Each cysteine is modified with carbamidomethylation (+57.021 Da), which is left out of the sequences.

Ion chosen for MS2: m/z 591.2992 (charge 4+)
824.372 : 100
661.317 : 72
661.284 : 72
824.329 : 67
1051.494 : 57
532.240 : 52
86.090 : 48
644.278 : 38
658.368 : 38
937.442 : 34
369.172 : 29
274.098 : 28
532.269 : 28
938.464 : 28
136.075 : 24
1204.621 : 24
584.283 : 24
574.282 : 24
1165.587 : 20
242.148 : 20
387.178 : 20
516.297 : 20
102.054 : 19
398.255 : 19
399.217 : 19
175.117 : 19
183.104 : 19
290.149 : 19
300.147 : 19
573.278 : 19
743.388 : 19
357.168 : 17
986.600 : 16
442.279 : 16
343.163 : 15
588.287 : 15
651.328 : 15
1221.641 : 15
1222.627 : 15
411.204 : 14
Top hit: GSELWLGVDALGLNIYEQNDR (prob. 90%)
Modified residues: none
Molecular formula: C104H160N28O35
Matched intensity: 37%
Bonds covered: 8 of 20
From protein: Moesin (MSN, P26038)
Measured neutral mass: 2361.168 Da
Stretches of unproven order: G1-E3, L4-W5, L6-L13, I15-Y16, Q18-N19
Peak identities:
824.372 : 100 ?
661.317 : 72 ?
661.284 : 72 y5
824.329 : 67 ?
1051.494 : 57 y8
532.240 : 52 y4
86.090 : 48 ?
644.278 : 38 ?
658.368 : 38 ?
937.442 : 34 y7
369.172 : 29 b4-H2O
274.098 : 28 b3
532.269 : 28 ?
938.464 : 28 ?
136.075 : 24 imm Y
1204.621 : 24 ?
584.283 : 24 ?
574.282 : 24 y9-NH3++
1165.587 : 20 ?
242.148 : 20 internal ALG
387.178 : 20 ?
516.297 : 20 ?
102.054 : 19 imm E
398.255 : 19 ?
399.217 : 19 ?
175.117 : 19 y1
183.104 : 19 ?
290.149 : 19 y2
300.147 : 19 ?
573.278 : 19 b5
743.388 : 19 ?
357.168 : 17 ?
986.600 : 16 ?
442.279 : 16 ?
343.163 : 15 internal GVDA
588.287 : 15 ?
651.328 : 15 ?
1221.641 : 15 ?
1222.627 : 15 ?
411.204 : 14 ?

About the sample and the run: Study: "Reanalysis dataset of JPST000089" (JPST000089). The biological material was derived from Homo sapiens. Fibroblast protein digest analysed without prefractionation on a 2 m monolithic silica C18 capillary column, TripleTOF 5600; searched with ProteinPilot, X!Tandem and Comet against UniProt/Swiss-Prot human, 1% FDR by target-decoy. Sample conditions: strain: TIG-120; material: dermal fibroblast cells. Digestion: trypsin. Instrument | TripleTOF 5600.